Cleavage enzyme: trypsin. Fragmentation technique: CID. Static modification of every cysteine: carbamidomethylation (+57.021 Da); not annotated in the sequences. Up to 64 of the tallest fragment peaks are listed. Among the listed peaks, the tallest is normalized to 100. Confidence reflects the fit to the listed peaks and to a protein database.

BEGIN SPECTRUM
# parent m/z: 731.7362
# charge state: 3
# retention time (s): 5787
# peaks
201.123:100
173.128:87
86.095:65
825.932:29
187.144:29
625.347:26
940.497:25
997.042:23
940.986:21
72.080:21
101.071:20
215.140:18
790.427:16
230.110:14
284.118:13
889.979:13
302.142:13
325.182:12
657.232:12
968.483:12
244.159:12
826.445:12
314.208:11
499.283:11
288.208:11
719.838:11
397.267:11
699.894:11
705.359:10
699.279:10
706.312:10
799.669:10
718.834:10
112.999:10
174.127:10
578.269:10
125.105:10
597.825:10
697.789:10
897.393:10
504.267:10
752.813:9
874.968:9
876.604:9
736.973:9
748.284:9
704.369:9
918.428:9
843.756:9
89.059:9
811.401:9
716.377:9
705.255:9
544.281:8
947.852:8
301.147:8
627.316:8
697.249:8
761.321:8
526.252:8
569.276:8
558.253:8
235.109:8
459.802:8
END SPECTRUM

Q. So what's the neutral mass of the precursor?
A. Take the m/z, subtract 1.00728, multiply what remains by 3, and you get 2192.187 Da.

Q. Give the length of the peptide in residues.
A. The peptide is 21 residues long.

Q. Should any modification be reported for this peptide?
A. No modification to report.

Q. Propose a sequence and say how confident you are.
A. TVITQATAAAALLDLDHEAIR, 0.99

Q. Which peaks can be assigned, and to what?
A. 288.208 [y2], 625.347 [y5], 968.483 [y8], 597.825 [y10^2], 790.427 [y15^2], 825.932 [y16^2], 889.979 [y17^2], 940.497 [y18^2], 997.042 [y19^2], 201.123 [b2], 314.208 [b3], 173.128 [a2], 187.144 [int(IT-CO)], 215.140 [int(IT)], 72.080 [imm(V)], 86.095 [imm(L/I)], 101.071 [imm(Q)]

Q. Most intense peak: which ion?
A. At m/z 201.123 the ion is b2, which denotes the first 2 residues (TV), charge 1+.

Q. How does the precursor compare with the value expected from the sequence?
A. Calculated m/z 731.7340 implies an error of +3.0 ppm.

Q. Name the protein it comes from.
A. 2-methylcitrate dehydratase (prpD, I3R9U2), residues 154 to 174.